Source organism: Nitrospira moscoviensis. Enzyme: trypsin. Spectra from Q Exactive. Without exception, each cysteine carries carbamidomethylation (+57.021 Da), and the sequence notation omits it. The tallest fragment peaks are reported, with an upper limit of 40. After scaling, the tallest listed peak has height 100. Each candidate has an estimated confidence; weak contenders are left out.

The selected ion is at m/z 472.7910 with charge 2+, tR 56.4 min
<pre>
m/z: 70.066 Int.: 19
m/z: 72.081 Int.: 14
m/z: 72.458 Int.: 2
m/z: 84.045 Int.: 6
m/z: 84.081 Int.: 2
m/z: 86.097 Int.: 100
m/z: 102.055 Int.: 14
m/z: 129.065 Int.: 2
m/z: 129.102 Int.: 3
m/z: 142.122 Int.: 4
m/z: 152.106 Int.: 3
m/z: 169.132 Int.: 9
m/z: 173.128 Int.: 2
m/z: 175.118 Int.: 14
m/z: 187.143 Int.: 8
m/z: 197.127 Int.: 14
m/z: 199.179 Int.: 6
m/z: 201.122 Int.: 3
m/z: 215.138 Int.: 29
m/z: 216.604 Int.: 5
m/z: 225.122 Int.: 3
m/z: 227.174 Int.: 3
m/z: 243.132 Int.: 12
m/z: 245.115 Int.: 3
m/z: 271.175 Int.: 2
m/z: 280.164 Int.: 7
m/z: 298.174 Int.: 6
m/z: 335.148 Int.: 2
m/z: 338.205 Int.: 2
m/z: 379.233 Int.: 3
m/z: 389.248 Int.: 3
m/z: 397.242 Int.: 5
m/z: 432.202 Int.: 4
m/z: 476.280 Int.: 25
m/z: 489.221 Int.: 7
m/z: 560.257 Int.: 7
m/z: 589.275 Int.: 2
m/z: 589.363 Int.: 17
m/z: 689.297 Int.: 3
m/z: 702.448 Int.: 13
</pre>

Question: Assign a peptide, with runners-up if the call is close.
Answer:
#1 ELLLSTLR, 99%

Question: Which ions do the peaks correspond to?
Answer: imm(L/I) 86.10 | a2 215.14 | y4 476.28 | y5 589.36 | a1 102.06 | y1 175.12 | y6 702.45 | b2 243.13 | internal LL-CO 199.18 | imm(E-H2O) 84.05 | y3 389.25 | internal LL 227.17 | internal LS 201.12 | b2-H2O 225.12 | b3-H2O 338.21 | y2-NH3 271.18 | internal LS-CO 173.13
Another precursor seems to contribute: LTPVTVIEAGPCR/3 at m/z 471.59, with y2 335.15 | y3 432.20 | y4 489.22 | y5 560.26 | y6 689.30